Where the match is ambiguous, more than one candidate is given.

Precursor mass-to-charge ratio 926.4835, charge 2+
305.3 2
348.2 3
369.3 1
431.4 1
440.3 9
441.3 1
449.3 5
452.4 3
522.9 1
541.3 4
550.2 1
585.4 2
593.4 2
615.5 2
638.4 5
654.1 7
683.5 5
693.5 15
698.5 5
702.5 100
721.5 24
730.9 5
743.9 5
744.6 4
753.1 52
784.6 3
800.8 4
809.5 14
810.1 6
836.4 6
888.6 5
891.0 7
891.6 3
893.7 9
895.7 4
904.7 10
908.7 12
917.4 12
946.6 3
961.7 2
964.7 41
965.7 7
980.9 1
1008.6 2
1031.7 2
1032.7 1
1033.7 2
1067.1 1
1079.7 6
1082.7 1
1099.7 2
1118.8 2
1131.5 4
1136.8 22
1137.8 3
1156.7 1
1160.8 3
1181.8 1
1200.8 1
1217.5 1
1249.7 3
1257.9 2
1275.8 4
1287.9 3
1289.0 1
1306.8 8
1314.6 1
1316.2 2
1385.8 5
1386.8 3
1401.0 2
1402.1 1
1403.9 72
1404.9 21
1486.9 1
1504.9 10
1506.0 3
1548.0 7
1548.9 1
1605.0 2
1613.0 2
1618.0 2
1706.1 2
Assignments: y3 +GTK 305.3, y4 +F 452.4, y6 +RL 721.5, y7 +D 836.4, y8 +G 893.7, y9 +A 964.7, y10 +D 1079.7, y11 +G 1136.8, y12 +L 1249.7, y13 +G 1306.8, y13^2 654.1, y14 +P 1403.9, y14^2 702.5, y15 +T 1504.9, y15^2 753.1, y16 +I 1618.0, y16^2 809.5, y17^2 +Y 891.0, b3 +AYI 348.2, b4 +T 449.3, b9 888.6, b12 +AGD 1131.5, b15 +RLF 1548.0, y9-H2O 946.6, y14-H2O 1385.8, y14-H2O^2 693.5, b7-H2O 698.5, p-H2O^2 917.4, y9 13C 965.7, y11 13C 1137.8, y14 13C 1404.9, y15 13C 1506.0, b15 13C 1548.9
Peptide: AYITPGLGDAGDRLFGTK (firm, 99%)
Formula: C83H130N22O26; Monoisotopic mass: 1850.9527 Da; Bond coverage: 14 of 17; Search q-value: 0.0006; Protein: Uracil phosphoribosyltransferase (upp, A6QIV6); Organism: Staphylococcus aureus

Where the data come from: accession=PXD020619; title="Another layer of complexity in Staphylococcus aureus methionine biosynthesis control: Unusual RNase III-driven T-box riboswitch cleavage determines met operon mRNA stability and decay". Biological source: Staphylococcus aureus subsp. aureus str. Newman. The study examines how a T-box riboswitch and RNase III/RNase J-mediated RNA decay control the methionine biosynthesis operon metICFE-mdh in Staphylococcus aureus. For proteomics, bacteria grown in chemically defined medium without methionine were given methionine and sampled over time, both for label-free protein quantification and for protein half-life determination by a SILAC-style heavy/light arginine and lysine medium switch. Sample details: strain: Newman; material: cells; medium: chemically defined medium without methionine; treatment: methionine addition after methionine deprivation; dose: 10 mM methionine. Protein cleavage by trypsin. Fragment masses are of low resolution, good to about 0.5 m/z.